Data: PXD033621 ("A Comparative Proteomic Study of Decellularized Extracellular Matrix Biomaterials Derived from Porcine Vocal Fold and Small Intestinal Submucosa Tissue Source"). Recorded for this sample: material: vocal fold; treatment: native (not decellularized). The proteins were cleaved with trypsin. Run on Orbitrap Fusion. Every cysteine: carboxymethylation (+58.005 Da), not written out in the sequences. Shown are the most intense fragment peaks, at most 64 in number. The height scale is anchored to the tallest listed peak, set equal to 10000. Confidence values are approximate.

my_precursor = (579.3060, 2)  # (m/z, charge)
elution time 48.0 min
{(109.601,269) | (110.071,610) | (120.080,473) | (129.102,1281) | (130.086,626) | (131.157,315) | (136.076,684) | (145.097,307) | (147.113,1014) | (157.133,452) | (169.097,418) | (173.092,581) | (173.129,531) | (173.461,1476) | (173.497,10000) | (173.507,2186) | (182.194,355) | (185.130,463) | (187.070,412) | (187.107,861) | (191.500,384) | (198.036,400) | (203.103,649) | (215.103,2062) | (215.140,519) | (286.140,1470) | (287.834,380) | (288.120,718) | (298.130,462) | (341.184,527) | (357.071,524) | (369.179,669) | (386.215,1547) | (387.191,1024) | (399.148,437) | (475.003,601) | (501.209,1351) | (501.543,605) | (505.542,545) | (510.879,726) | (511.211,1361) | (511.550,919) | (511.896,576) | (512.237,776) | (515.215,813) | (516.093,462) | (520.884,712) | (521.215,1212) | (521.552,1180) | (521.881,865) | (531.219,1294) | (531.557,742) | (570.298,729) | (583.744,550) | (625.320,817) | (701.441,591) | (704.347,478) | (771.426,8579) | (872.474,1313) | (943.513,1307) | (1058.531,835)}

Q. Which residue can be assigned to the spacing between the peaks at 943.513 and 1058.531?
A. Observed difference: 115.018. Matching residue: aspartate (D). Residue mass: 115.027.

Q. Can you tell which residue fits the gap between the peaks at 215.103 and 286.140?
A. It works out to 71.037, which fits alanine (A) (residue mass 71.037).

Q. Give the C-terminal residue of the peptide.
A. Lysine (K).

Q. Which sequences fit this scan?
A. VDATPGEDLIK [99%]

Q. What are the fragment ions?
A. 147.113 is y1 | 771.426 is y7 | 386.215 is y7++ | 872.474 is y8 | 943.513 is y9 | 1058.531 is y10 | 215.103 is b2 | 286.140 is b3 | 387.191 is b4 | 129.102 is y1-H2O | 130.086 is y1-NH3 | 369.179 is b4-H2O | 187.107 is a2 | 570.298 is parent-H2O++ | 288.120 is internal-DAT | 512.237 is internal-PGEDL | 625.320 is internal-PGEDLI

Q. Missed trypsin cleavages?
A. None were missed.

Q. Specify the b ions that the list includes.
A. b2, b3 and b4.

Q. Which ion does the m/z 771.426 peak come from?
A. Peak at m/z 771.426, assigned y7: the last 7 residues (PGEDLIK), charge 1+.

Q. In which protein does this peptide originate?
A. IF rod domain-containing protein (A0A8D1QZ19), residues 230 to 240; number of other genes with the same peptide: 15.